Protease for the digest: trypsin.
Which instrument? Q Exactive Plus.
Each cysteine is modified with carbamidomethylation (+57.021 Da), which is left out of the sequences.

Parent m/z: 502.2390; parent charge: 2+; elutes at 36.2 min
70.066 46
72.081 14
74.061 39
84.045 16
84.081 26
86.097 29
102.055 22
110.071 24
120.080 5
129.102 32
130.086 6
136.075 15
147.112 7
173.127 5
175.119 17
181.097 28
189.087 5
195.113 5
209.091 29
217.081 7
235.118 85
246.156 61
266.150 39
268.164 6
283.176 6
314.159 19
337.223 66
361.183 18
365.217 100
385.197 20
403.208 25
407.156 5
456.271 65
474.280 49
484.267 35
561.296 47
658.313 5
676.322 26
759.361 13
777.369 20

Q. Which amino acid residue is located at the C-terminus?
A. The residue is arginine (R).

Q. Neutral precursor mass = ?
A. By the relation M = (m/z − 1.00728) × 2, M is 1002.463 Da.

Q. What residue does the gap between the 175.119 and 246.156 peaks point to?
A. The spacing comes out at 71.037. That corresponds to alanine (A), residue mass 71.037.

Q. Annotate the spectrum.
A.
y1 +R 175.119
y2 +A 246.156
y3 +D 361.183
y5 +SL 561.296
y6 +D 676.322
y7 +T 777.369
y6-H2O 658.313
y7-H2O 759.361
b2-H2O 209.091
a1 102.055
imm(P) 70.066
imm(T) 74.061
imm(E-H2O) 84.045
imm(L/I) 86.097

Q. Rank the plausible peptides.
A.
- EPTDSLDAR - 0.99

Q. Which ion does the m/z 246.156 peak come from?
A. The ion y2 gives the peak at m/z 246.156; it corresponds to the last 2 residues (AR), charge 1+.